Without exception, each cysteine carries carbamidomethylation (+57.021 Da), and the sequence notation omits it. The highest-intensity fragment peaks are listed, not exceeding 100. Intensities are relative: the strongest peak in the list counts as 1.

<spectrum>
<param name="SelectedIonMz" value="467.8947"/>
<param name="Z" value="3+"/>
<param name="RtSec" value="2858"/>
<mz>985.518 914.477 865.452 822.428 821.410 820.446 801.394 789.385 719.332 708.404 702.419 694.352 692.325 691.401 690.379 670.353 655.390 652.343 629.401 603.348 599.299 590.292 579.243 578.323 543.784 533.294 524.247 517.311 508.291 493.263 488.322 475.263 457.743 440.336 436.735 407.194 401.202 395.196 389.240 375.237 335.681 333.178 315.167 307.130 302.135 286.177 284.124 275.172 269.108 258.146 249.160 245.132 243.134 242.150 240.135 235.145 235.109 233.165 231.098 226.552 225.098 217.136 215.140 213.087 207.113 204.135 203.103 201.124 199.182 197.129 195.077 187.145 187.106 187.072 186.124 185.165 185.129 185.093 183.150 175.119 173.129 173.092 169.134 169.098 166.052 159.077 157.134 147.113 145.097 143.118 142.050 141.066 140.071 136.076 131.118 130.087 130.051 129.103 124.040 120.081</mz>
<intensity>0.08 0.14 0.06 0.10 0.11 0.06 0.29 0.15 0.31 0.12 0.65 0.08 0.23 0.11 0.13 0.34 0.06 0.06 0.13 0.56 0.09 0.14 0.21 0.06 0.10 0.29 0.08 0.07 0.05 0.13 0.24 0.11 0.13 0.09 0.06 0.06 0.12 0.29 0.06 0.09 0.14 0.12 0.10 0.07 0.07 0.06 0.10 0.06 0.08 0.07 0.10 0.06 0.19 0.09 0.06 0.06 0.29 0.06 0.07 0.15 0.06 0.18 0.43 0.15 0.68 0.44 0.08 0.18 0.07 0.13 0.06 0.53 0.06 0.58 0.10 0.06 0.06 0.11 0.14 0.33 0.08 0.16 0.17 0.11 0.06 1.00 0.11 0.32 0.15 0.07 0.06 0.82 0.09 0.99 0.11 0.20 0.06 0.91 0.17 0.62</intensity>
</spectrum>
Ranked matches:
* GEETALMHSIEGK (high, 99%)
Modifications: none | Mass error: +1.2 ppm | Cleavages seen: 10 of 12 | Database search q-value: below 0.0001 | Source protein: NADH:ubiquinone oxidoreductase, NADH-binding (51 kD) subunit (Ferpe_1118, H9UCH6) | Protein positions: 287-299 | Organism: Fervidobacterium pennivorans | Measured neutral mass: 1400.662 Da | Specificity: one end was not made by the enzyme | Order not shown by the fragments: G1-E2, S9-I10
Annotation:
159.077,a2
129.103,y1-H2O
187.072,b2
204.135,y2
670.353,y6
147.113,y1
801.394,y7
533.294,y5
130.087,y1-NH3
914.477,y8
335.681,y6++
457.743,y8++
493.263,y9++
401.202,y7++
333.178,y3
315.167,y3-H2O
284.124,internal-ETA-H2O
543.784,y10++
186.124,y2-H2O
599.299,y11-H2O++
985.518,y9
302.135,internal-ETA
258.146,y5-H2O++
187.106,y2-NH3
286.177,internal-TAL
652.343,y6-H2O

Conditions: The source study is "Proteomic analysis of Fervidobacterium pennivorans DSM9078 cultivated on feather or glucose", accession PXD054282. Taxon: Fervidobacterium pennivorans DSM 9078. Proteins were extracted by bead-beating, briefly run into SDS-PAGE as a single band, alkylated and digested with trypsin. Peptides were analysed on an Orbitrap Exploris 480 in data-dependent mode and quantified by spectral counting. Protease: trypsin. For these measurements the instrument was Orbitrap Exploris 480.